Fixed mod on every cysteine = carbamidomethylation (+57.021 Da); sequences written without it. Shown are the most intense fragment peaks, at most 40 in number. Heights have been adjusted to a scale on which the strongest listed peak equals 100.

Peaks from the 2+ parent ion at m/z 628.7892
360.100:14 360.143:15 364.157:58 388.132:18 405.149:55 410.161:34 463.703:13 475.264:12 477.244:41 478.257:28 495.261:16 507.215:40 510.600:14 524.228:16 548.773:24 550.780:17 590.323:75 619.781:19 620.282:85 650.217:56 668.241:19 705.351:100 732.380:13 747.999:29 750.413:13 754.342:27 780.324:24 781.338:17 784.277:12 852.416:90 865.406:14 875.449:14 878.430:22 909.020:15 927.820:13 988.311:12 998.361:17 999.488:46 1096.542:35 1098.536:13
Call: CPFFDILCGK (prob. 0.99)
Calculated monoisotopic mass: 1255.5730 Da; Error: -7.2 ppm; Share of listed intensity explained: 58%; Backbone bonds with an ion: 7 of 9; Neutral mass: 1255.564 Da
Peak annotations: y3 364.16; b3 405.15; y4 477.24; int. PFFD 507.22; y9++ 548.77; y5 590.32; precursor-H2O++ 619.78; precursor-NH3++ 620.28; y6 705.35; b6 780.32; y7 852.42; y8 999.49; y9 1096.54

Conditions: The sample: organism: Macaca fascicularis; material: sperm. Proteins were proteolysed with trypsin. Instrument: timsTOF Pro.